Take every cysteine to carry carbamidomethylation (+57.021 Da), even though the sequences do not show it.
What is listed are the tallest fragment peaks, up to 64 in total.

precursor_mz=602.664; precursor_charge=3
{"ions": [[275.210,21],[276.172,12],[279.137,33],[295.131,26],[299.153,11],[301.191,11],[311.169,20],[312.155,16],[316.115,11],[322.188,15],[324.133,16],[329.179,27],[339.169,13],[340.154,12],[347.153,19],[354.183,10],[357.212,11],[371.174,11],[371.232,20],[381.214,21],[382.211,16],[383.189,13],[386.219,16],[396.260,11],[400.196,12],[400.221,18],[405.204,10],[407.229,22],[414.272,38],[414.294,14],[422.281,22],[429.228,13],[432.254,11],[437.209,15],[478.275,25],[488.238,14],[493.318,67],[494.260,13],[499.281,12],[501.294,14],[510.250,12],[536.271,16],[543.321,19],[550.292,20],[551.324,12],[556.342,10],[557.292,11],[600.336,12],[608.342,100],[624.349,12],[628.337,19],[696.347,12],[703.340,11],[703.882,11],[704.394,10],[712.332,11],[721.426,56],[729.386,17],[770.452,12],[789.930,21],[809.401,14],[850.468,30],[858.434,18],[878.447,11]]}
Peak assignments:
275.210 y2 +KK
422.281 y3 +F
493.318 y4 +A
608.342 y5 +D
721.426 y6 +L
850.468 y7 +E
703.882 y12^2
789.930 y14^2 +TA
329.179 b3 +NLT
400.221 b4 +A
770.452 b7 +KLE
704.394 y6-17
510.250 y9-17^2
311.169 b3-18
312.155 b3-17
382.211 b4-18
383.189 b4-17
301.191 a3
276.172 internal-FK
316.115 internal-EGE
371.232 internal-KLE
414.272 internal-LTAK
Putative peptide: NLTAKLEGEELDAFKK
Confidence: almost certain
Other candidates: none found
Molecular formula: C80H132N20O27 | Share of listed intensity explained: 48% | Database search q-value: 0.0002 | Precursor neutral mass: 1804.970 Da | Order not fixed by the main ion series: N1-L2, K5-E7, G8-E9

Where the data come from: organism=Hordeum vulgare. Sample details: strain: Morex. Proteolysis: trypsin. Data were collected on maXis.